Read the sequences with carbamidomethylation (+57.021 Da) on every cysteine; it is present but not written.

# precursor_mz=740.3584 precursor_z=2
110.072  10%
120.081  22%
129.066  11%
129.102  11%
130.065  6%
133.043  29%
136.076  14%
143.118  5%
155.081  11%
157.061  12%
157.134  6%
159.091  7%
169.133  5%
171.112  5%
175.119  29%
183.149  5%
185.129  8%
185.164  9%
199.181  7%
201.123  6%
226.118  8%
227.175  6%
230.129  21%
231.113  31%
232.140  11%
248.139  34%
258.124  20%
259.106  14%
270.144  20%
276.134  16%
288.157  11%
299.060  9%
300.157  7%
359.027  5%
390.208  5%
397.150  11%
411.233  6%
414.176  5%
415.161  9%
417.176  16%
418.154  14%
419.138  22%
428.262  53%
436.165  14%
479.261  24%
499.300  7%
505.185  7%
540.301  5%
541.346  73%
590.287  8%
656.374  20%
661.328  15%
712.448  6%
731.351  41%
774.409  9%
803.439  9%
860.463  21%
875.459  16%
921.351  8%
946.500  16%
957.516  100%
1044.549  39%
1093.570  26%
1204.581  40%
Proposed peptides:
1. QFCSPGFDLPVGR (secure, 99%)
Theoretical neutral mass: 1478.6976 Da | Precursor error: +3.1 ppm | Explained intensity: 65% | Cleavages seen: 10 of 12 | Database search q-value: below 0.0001 | From protein: Polysaccharide biosynthesis protein with aminopeptidase-like domain (FRAAL6242, Q0RCG0) | Taxon: Frankia alni | Precursor neutral mass: 1478.702 Da | Residues whose order the peaks leave open: Q1-F2, P10-V11
Annotated peaks:
imm. F: 120.081
imm. C(cam): 133.043
internal-PG: 155.081
y1+: 175.119
y2+: 232.140
a2+: 248.139
b2-H2O+: 258.124
b2-NH3+: 259.106
b2+: 276.134
y4-NH3+: 411.233
internal-PGFD: 417.176
b3-H2O+: 418.154
b3-NH3+: 419.138
y4+: 428.262
b3+: 436.165
y9++: 479.261
b4-H2O+: 505.185
y5+: 541.346
y6+: 656.374
precursor-H2O++: 731.351
y7+: 803.439
y8+: 860.463
b8-H2O+: 921.351
y9+: 957.516
y10+: 1044.549
y11+: 1204.581

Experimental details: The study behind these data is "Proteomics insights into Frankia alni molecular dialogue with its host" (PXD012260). Taxonomy: Frankia alni ACN14a. Recorded for this sample: strain: ACN14a. The proteins were cleaved with trypsin. The spectra were recorded on Q Exactive.